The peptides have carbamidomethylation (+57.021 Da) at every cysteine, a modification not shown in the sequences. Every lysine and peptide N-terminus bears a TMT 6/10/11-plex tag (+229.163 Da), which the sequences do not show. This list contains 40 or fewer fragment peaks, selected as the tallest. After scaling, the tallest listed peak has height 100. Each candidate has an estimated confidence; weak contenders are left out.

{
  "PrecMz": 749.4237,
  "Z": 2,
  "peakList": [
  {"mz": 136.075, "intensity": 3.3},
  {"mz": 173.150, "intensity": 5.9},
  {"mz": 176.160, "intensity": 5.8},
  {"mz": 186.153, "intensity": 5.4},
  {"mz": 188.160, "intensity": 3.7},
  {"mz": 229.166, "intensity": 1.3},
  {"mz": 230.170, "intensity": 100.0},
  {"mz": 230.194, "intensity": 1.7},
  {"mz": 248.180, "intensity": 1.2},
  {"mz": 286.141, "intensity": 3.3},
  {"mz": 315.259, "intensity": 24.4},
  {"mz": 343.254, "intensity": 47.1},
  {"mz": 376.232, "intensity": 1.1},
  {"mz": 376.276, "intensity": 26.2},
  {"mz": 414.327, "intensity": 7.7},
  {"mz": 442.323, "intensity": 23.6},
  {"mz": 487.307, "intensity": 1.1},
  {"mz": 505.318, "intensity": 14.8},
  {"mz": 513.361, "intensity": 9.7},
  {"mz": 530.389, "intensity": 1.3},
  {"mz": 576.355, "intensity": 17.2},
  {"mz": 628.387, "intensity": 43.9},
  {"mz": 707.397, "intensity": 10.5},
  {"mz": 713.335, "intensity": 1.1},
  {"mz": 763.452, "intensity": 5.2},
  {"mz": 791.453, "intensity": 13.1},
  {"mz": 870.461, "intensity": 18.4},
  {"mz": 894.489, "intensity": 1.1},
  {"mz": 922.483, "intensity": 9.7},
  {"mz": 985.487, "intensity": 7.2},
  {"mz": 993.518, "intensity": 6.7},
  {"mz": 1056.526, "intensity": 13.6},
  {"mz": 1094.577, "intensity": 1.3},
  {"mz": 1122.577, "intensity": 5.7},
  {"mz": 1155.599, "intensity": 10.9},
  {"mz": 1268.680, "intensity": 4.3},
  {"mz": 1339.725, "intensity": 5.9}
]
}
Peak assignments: 230.170 = whole tag | 343.254 = b1 | 628.387 = b4 | 376.276 = y1 | 315.259 = a1 | 442.323 = b2 | 870.461 = y5 | 576.355 = y3 | 505.318 = y2 | 1056.526 = y7 | 791.453 = b5 | 1155.599 = y8 | 707.397 = y4 | 513.361 = b3 | 922.483 = b6 | 414.327 = a2 | 985.487 = y6 | 1122.577 = b8 | 763.452 = a5 | 136.075 = Y immonium | 286.141 = int. VAD | 1094.577 = a8 | 487.307 = y2-H2O
Suggested sequence: LVADYMAEK
Chance of being right: 99%
Molecular formula: C62[13C]8H114N12[15N]2O19S; Calculated mass: 1496.8314 Da; Precursor mass error: +0.9 ppm; Matched intensity: 90%; Cleavages seen: 8 of 8; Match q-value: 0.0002

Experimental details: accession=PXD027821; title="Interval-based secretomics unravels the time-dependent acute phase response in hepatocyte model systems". Species of origin: Homo sapiens. Conditions of this sample: material: secretome (cell culture supernatant). Enzyme used for proteolysis: trypsin. Measured on Q Exactive.